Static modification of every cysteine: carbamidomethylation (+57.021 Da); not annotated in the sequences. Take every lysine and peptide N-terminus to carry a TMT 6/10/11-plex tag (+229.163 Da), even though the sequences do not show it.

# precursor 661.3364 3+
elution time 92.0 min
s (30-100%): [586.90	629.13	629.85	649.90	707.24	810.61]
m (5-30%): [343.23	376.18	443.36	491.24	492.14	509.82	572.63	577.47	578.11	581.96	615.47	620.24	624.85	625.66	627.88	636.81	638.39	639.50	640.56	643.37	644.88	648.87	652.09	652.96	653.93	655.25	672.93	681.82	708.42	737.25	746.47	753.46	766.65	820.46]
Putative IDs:
1) GDTFCPGPTLSEDK, 99%
Monoisotopic mass: 1980.9868 Da; Precursor error: +0.3 ppm; Explained intensity: 55%; Bond coverage: 7 of 13; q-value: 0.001; Protein's organism: Mus musculus
Ion assignments:
- y1+, 376.18
- y2+, 491.24
- y2+ iso1, 492.14
- y7++, 509.82
- b9++, 581.96
- y9++, 586.90
- y3+, 620.24
- b10-H2O++, 629.13
- b10++, 638.39
- p-H2O+++, 655.25
- b11-H2O++, 672.93
- b11++, 681.82
- y4+, 707.24
- y4+ iso1, 708.42
- b12-H2O++, 737.25
- b12++, 746.47
- y5+, 820.46

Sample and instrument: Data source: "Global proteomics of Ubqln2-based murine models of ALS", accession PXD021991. Species listed for the study: Homo sapiens and Mus musculus. Urea lysis, reduction/alkylation, methanol-chloroform precipitation, LysC/trypsin digestion, TMT10-plex labelling, basic-pH reversed-phase fractionation (12 fractions), nanoLC C18 with SPS-MS3 on an Orbitrap Fusion. Conditions of this sample: material: hippocampus; tmt channels: Ubqln2 knockout and wild type littermates mixed; method: TMT10-plex SPS-MS3, Orbitrap Fusion; fraction: 12. Enzymatic digestion was performed using trypsin. Ion dissociation was performed by CID. Low-resolution MS/MS; allow 0.5 m/z on fragment masses.